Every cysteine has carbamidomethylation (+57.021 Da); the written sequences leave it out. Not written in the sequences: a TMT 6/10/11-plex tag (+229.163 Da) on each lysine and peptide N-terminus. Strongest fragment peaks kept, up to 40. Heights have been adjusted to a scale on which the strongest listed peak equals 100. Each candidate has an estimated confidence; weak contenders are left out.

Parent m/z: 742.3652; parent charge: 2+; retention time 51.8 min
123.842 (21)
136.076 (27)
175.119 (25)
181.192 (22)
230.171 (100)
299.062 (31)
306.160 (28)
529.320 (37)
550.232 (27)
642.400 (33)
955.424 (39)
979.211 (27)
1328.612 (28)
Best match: IADLYEDEMR
Conf.: 99%
Chemical formula: C61[13C]4H103N14[15N]O22S
Calculated mass: 1482.7227 Da
Error: -4.6 ppm
Matched intensity: 71%
Bonds covered: 5 of 9
Taxon: Danio rerio
Observed mass: 1482.716 Da
Labelled peaks: [(136.076, "Imm-Y"), (175.119, "y1+"), (230.171, "tag ion"), (306.160, "y2+"), (529.320, "b3+"), (550.232, "y4+"), (642.400, "b4+"), (955.424, "y7+")]

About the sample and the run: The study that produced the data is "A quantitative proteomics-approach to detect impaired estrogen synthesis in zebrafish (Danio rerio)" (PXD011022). The sample derives from Danio rerio. Recorded for this sample: material: testis; time: 21 days exposure. Proteins were subjected to digestion with trypsin. Tandem mass spectra were obtained on Q Exactive.